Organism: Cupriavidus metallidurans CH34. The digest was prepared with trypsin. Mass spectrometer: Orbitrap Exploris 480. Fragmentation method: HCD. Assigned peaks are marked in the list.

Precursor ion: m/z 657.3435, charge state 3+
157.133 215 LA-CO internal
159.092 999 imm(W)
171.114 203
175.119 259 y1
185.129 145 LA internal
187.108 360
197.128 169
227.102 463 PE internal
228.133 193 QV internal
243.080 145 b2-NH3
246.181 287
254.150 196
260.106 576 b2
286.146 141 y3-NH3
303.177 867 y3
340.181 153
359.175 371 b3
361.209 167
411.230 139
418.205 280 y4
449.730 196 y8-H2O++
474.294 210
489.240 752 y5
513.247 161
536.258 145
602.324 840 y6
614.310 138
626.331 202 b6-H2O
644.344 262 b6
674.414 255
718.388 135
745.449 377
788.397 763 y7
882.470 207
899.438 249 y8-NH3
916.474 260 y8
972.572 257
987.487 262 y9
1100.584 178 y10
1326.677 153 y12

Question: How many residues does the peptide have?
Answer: It contains 18 residues.

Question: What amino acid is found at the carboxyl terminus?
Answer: Arginine (R)

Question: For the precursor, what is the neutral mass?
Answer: Evaluating 3 × (m/z − 1.00728) gives 1969.009 Da.

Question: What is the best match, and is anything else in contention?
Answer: MQVITAPELAQWLADAGR (prob. 99%)

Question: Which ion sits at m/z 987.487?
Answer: The signal at m/z 987.487 corresponds to y9, namely the last 9 residues (AQWLADAGR), charge 1+.

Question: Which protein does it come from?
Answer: Rhodanese-related sulfurtransferase (pspE2, Q1LJU3), residues 1 to 18.

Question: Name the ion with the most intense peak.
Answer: Ion: imm(W). m/z: 159.092. Corresponds to the immonium ion of tryptophan.

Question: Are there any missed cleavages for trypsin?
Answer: None.